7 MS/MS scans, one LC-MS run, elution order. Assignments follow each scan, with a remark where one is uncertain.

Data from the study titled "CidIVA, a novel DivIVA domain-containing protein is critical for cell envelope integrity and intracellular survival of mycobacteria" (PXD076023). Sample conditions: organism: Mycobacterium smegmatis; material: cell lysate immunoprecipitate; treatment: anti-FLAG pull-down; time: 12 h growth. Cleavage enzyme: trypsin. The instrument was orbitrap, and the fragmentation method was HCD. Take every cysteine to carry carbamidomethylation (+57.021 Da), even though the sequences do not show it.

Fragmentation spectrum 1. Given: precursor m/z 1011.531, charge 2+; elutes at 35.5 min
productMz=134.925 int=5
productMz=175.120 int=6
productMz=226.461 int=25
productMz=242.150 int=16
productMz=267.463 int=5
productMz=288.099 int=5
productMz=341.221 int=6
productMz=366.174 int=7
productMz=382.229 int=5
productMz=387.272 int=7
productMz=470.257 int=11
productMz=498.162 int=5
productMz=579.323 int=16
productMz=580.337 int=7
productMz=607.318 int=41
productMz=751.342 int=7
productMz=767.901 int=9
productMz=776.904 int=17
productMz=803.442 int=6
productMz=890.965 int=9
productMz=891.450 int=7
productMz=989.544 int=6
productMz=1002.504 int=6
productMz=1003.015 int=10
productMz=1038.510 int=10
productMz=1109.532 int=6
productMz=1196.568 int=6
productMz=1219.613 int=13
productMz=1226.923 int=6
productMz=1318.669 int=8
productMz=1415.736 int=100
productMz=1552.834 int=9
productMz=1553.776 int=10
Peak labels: 175.12 = y1, 242.15 = b2, 341.22 = b3, 387.27 = y3, 470.26 = b4, 579.32 = a5, 607.32 = b5, 767.90 = y14-H2O++, 776.90 = y14++, 803.44 = b7, 890.97 = y16++, 989.54 = y9, 1002.50 = precursor-H2O++, 1003.02 = precursor-NH3++, 1219.61 = y11, 1318.67 = y12, 1415.74 = y13
Peptide matches:
1. LQVEHPVTEETSGIDLVR	0.99

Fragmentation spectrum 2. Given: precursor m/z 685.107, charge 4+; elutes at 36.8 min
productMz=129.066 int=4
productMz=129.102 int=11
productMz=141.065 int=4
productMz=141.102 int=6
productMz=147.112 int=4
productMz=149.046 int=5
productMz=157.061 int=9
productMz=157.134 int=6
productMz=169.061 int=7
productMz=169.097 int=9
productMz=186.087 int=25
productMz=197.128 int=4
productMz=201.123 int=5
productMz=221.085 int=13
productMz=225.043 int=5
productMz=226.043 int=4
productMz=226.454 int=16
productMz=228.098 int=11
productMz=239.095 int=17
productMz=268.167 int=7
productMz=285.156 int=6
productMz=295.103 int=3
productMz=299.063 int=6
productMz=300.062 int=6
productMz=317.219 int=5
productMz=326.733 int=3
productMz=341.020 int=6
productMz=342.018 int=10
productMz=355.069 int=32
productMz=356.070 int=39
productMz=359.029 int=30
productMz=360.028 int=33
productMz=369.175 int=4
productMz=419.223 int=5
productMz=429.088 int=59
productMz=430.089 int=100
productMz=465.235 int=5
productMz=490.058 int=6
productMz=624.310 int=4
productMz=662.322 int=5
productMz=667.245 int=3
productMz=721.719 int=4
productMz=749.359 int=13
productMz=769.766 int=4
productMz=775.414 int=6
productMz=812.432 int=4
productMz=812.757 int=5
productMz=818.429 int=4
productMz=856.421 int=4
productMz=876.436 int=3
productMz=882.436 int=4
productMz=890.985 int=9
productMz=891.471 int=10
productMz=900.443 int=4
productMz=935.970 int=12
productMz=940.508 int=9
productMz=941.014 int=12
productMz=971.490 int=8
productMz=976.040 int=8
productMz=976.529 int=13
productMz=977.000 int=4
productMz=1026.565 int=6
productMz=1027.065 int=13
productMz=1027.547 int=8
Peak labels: 129.10 = y1-H2O, 147.11 = y1, 169.06 = b2-NH3, 186.09 = b2, 285.16 = b3, 317.22 = y3, 465.24 = y8++, 775.41 = y22+++, 818.43 = y23+++, 890.99 = y16++, 940.51 = y17++, 941.01 = y17++ M+1, 976.04 = y18++, 1026.57 = y19++, 1027.07 = y19++ M+1
Peptide matches:
1. ANVEGSQTAVASVRPILDERDPDLGK	0.90

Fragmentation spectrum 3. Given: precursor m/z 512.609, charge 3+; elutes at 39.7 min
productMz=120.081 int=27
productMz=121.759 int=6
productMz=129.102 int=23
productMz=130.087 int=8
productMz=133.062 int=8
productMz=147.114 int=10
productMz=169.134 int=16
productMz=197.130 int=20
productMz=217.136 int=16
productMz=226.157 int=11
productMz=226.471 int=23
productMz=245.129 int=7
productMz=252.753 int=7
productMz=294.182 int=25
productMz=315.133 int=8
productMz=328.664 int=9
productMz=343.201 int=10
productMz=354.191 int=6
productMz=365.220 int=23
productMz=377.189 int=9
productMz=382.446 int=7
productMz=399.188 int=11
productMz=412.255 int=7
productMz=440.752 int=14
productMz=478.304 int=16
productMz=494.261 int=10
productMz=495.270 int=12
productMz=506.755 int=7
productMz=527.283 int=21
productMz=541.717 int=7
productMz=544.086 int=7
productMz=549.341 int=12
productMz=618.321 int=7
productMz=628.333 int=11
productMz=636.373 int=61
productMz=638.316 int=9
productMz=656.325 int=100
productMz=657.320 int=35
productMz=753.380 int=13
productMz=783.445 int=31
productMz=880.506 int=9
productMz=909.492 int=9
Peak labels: 120.08 = imm(F), 129.10 = y1-H2O, 130.09 = y1-NH3, 147.11 = y1, 217.14 = internal-PF-CO, 226.16 = b2, 245.13 = internal-PF, 294.18 = y2, 328.66 = b6++, 343.20 = internal-SALA, 365.22 = y3, 377.19 = b7++, 399.19 = internal-PSVD, 412.26 = b4, 440.75 = y8++, 478.30 = y4, 527.28 = b5, 549.34 = y5, 628.33 = a6, 636.37 = y6, 638.32 = b6-H2O, 656.33 = b6, 753.38 = b7, 783.45 = y7, 880.51 = y8
Peptide matches:
1. KPSVDEPFSALAFK	0.99

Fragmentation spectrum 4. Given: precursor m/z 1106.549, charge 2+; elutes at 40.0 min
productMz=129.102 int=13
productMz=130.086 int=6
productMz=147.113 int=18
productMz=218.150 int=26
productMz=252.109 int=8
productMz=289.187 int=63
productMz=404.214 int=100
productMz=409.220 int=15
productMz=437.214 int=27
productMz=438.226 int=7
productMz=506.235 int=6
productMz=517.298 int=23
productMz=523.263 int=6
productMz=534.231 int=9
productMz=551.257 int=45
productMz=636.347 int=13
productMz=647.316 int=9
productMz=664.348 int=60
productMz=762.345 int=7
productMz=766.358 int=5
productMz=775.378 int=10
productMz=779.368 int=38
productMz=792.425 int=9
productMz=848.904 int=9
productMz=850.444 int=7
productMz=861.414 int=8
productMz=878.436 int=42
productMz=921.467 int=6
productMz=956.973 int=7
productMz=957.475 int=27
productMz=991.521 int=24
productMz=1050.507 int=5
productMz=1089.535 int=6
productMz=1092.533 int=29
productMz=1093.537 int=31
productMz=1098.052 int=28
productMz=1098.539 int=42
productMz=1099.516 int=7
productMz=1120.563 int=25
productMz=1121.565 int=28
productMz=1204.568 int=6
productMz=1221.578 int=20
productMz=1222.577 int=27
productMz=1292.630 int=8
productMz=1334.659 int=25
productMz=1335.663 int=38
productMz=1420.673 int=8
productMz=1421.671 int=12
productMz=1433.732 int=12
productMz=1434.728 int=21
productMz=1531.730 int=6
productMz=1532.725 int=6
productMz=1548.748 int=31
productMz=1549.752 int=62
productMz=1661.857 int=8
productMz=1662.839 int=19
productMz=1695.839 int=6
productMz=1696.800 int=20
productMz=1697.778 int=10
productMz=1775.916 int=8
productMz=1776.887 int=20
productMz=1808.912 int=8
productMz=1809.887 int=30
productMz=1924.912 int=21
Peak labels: 129.10 = y1-H2O, 130.09 = y1-NH3, 147.11 = y1, 218.15 = y2, 289.19 = y3, 404.21 = y4, 409.22 = a4, 437.21 = b4, 517.30 = y5, 523.26 = a5, 534.23 = b5-NH3, 551.26 = b5, 636.35 = a6, 647.32 = b6-NH3, 664.35 = b6, 792.43 = y7, 921.47 = y8, 1092.53 = y10, 1093.54 = y10 M+1, 1221.58 = y11, 1222.58 = y11 M+1, 1334.66 = y12, 1335.66 = y12 M+1, 1433.73 = y13, 1434.73 = y13 M+1
Peptide matches:
1. LGEHNINVLEGNEQFIDAAK isolated at M+1	0.65
2. LGEHNINVLEGNEQFVNSAK	0.20
More than one sequence is compatible with the scan.

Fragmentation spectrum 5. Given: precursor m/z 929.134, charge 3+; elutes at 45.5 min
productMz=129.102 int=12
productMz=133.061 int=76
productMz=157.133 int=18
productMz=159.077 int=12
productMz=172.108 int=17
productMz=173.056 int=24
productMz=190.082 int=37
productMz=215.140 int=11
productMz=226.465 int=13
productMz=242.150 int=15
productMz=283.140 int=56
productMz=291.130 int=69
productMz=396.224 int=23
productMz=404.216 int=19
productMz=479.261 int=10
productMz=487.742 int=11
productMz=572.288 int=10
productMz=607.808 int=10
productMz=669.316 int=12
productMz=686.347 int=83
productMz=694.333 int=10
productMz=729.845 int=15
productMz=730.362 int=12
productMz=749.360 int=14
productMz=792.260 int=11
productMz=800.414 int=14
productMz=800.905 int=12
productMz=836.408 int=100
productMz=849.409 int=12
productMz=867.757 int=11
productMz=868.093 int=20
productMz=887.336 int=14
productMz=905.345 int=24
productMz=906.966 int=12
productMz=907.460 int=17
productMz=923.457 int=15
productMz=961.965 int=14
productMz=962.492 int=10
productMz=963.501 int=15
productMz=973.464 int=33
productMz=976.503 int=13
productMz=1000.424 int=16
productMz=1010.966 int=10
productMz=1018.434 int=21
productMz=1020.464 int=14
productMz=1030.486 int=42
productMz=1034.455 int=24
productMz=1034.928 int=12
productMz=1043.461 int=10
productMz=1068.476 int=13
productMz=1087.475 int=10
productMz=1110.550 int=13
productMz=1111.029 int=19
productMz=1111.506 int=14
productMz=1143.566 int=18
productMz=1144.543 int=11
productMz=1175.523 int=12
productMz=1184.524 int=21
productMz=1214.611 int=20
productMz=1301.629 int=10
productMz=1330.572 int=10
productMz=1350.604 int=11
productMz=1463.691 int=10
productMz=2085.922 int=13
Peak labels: 157.13 = a2, 242.15 = b3, 572.29 = y11++, 607.81 = y12++, 694.33 = b14++, 729.85 = b15++, 800.41 = y17++, 836.41 = y8, 867.76 = y26+++, 868.09 = y26+++ M+1, 906.97 = b19++, 907.46 = b19++ M+1, 923.46 = precursor-NH3+++, 963.50 = y20++, 973.46 = b9, 1030.49 = y10, 1143.57 = y11, 1214.61 = y12
Peptide matches:
1. ALGMDEDKLNVSGGAIALGHPFGMTGAR	0.90

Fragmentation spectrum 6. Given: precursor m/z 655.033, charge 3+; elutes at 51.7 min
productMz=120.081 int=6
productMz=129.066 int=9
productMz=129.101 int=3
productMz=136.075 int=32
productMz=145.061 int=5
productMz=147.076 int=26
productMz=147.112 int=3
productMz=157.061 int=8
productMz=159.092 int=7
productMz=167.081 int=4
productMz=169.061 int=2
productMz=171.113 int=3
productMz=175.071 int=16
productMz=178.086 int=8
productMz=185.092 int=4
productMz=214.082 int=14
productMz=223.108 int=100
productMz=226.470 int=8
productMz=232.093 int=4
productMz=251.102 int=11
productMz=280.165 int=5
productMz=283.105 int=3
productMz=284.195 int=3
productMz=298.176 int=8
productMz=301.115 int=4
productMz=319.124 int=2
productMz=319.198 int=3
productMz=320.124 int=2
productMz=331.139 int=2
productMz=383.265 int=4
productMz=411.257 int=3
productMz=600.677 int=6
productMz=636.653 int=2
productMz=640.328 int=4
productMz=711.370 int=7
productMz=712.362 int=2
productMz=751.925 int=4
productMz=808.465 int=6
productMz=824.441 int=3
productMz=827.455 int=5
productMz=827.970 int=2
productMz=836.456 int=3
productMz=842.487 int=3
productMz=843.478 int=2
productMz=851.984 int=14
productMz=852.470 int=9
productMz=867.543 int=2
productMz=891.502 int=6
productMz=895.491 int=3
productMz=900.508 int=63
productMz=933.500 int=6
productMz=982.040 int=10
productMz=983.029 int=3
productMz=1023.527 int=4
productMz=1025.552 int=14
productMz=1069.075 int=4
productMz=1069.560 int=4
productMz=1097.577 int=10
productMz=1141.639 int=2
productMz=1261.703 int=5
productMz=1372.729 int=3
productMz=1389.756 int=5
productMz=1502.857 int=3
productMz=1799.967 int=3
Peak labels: 129.10 = y1-H2O, 136.08 = imm(Y), 147.11 = y1, 171.11 = b2, 284.20 = b3, 319.20 = y3, 383.27 = b4, 640.33 = y6, 711.37 = y7, 824.44 = y8, 827.46 = b10, 895.49 = y9, 982.04 = precursor++, 1023.53 = y11
Peptide matches:
1. VALVTGAASGIGAAIASAYATK	0.90

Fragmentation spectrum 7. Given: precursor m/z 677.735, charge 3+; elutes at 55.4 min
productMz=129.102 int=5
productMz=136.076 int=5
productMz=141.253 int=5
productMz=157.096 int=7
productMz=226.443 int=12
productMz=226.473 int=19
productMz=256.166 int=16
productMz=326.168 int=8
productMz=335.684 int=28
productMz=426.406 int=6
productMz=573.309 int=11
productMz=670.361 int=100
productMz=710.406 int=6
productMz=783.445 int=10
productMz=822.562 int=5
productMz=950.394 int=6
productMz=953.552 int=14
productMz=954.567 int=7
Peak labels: 129.10 = a2, 157.10 = b2, 256.17 = b3, 326.17 = internal-PEV, 335.68 = y8++, 573.31 = y7, 670.36 = y8, 783.45 = y9, 953.55 = y11
Peptide matches:
1. GVVIGLPEVTLGLLPGGGGVAR	0.90